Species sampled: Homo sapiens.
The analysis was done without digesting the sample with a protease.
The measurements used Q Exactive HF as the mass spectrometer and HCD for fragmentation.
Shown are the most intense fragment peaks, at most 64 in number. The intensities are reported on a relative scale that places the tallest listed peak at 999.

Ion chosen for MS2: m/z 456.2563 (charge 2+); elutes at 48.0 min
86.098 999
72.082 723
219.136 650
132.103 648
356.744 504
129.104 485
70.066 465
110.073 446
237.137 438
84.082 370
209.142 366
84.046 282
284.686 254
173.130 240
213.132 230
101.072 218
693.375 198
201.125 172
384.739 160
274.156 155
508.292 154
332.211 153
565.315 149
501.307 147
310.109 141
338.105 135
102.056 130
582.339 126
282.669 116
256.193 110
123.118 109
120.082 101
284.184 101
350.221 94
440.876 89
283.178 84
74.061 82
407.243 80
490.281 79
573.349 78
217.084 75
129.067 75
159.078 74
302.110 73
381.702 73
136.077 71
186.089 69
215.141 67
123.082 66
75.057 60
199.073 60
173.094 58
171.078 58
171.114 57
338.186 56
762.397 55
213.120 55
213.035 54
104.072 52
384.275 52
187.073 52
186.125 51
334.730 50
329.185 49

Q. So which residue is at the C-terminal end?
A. Leucine or isoleucine, written L/I.

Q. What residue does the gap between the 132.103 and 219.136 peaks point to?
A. Subtraction gives 87.033, which matches the residue mass of serine (S) (87.032).

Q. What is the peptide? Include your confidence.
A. HVLGTGQSL, probability 99%

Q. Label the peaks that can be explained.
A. 72.082 [Imm-V], 74.061 [Imm-T], 84.046 [Imm-Q-NH3], 86.098 [Imm-L/I], 101.072 [Imm-Q], 110.073 [Imm-H], 132.103 [y1], 159.078 [internal GT], 171.114 [internal LG], 186.089 [internal GQ], 201.125 [y2-H2O], 209.142 [a2], 219.136 [y2], 237.137 [b2], 274.156 [b6-H2O++], 329.185 [y3-H2O], 332.211 [b3-H2O], 338.186 [b7-H2O++], 350.221 [b3], 381.702 [b8-H2O++], 407.243 [b4], 490.281 [b5-H2O], 508.292 [b5], 565.315 [b6], 693.375 [b7], 762.397 [b8-H2O]

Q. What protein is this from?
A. Zinc finger protein 40 (HIVEP1, P15822), residues 911 to 919.